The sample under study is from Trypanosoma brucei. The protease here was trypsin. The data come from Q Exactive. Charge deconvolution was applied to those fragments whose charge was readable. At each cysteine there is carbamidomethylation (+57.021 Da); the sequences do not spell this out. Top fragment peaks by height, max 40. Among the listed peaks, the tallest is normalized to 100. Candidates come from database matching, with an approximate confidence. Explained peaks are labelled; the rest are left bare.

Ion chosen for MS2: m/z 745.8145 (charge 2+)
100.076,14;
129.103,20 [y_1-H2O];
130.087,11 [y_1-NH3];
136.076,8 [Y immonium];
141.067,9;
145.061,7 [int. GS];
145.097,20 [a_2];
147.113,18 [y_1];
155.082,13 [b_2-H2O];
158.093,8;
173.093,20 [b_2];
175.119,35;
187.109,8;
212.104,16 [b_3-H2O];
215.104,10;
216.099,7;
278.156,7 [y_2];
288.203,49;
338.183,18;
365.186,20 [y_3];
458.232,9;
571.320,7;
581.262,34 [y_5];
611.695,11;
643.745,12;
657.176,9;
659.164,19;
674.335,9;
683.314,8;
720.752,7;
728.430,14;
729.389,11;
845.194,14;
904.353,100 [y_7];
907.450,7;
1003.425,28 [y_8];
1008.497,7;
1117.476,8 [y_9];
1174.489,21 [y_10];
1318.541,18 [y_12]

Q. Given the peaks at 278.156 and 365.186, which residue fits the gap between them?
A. A gap of 87.030 fits serine (S), residue mass 87.032.

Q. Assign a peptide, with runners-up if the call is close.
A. ATGSGNVCYSESMK
Confidence in the match: 99%